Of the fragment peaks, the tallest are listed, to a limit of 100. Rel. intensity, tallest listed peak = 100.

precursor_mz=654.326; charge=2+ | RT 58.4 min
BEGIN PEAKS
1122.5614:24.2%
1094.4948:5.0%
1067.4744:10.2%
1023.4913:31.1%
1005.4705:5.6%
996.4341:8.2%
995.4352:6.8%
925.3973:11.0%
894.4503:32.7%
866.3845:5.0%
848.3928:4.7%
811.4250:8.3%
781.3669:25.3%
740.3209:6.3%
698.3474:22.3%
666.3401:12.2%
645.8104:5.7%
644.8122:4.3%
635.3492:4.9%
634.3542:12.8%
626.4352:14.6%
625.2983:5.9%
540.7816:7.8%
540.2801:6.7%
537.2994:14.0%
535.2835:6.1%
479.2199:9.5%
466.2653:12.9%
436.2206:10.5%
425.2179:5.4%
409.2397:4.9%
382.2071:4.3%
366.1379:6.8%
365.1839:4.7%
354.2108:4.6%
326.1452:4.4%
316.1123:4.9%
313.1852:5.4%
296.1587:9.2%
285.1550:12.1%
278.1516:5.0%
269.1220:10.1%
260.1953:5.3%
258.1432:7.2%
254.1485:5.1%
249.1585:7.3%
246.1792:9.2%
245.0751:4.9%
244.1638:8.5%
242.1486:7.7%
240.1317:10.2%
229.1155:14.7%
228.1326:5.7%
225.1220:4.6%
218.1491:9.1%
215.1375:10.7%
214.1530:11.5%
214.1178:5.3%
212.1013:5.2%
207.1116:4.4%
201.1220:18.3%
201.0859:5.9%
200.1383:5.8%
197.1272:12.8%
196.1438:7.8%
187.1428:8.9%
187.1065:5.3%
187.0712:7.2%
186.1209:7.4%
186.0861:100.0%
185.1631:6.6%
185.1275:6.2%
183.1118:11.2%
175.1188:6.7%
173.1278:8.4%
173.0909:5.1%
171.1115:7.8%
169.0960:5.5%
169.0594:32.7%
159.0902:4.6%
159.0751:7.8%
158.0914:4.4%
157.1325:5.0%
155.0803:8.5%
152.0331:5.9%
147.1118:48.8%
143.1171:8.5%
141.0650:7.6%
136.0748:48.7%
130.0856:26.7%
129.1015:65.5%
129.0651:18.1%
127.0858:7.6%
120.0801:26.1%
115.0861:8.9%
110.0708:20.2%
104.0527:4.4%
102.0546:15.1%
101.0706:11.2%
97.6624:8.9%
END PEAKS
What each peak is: 147.1118 [y1 +K] | 246.1792 [y2 +V] | 409.2397 [y3 +Y] | 466.2653 [y4 +G] | 537.2994 [y5 +A] | 666.3401 [y6 +E] | 781.3669 [y7 +D] | 894.4503 [y8 +L] | 1023.4913 [y9 +E] | 1122.5614 [y10 +V] | 186.0861 [b2 +GQ] | 285.1550 [b3 +V] | 129.1015 [y1-18] | 130.0856 [y1-17] | 169.0594 [b2-17] | 158.0914 [a2] | 645.8104 [precursor-17(2+)] | 316.1123 [int(DEA)] | 101.0706 [immonium Q] | 102.0546 [immonium E] | 136.0748 [immonium Y]
Peptide candidates:
  GQVELDEAGYVK [high, 99%]
Elemental formula: C57H90N14O21
Calculated mass: 1306.6405 Da
Intensity explained: 46%
Observed mass: 1306.637 Da
Likely co-fragmented peptide: IGGPGNIYVAM[Oxidation]AK, charge 2, m/z 653.84; its peaks: 171.1115 [b2] | 218.1491 [y2] | 228.1326 [b3] | 365.1839 [y3] | 382.2071 [b5] | 436.2206 [y4] | 535.2835 [y5] | 698.3474 [y6]

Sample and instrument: Recorded for this sample: organism: Homo sapiens; material: dental calculus (archaeological). Cleavage enzyme: trypsin. Instrument and fragmentation method: Q Exactive Plus, HCD.